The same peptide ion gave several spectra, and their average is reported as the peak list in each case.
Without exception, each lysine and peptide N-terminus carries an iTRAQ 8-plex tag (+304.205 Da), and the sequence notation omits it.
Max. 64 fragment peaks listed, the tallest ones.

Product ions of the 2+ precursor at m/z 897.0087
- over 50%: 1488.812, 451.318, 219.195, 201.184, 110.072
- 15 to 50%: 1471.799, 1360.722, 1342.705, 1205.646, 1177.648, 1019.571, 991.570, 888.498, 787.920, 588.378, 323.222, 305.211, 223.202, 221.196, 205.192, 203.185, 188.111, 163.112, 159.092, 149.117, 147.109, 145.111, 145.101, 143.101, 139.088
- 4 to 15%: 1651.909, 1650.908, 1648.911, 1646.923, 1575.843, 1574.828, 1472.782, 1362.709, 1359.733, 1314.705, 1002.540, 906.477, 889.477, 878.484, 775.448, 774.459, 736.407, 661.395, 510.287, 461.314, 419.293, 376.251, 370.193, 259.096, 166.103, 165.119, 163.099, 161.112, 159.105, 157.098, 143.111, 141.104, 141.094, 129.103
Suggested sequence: RAENMLWHK
Certainty: 0.99
Mods: only the fixed ones
Molecular formula: C66[13C]14H129N23[15N]2O19S
Monoisotopic mass: 1792.0028 Da
Bond coverage: 7 of 8
Source protein: Bifunctional aldehyde-alcohol dehydrogenase AdhE (adhE, P0A9Q7)
Position in protein: 447-455
Species: Escherichia coli
Marked peaks: 110.072 [Imm-H], 159.092 [Imm-W], 305.211 [intact tag], 451.318 [y1], 461.314 [b1], 510.287 [b6++], 588.378 [y2], 661.395 [b3], 774.459 [y3], 775.448 [b4], 878.484 [a5], 888.498 [parent-NH3++], 906.477 [b5], 991.570 [a6], 1002.540 [b6-NH3], 1019.571 [b6], 1177.648 [a7], 1205.646 [b7], 1314.705 [y8-H2O], 1342.705 [b8]

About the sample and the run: The biological material was derived from Escherichia coli. Fragmentation was carried out by HCD.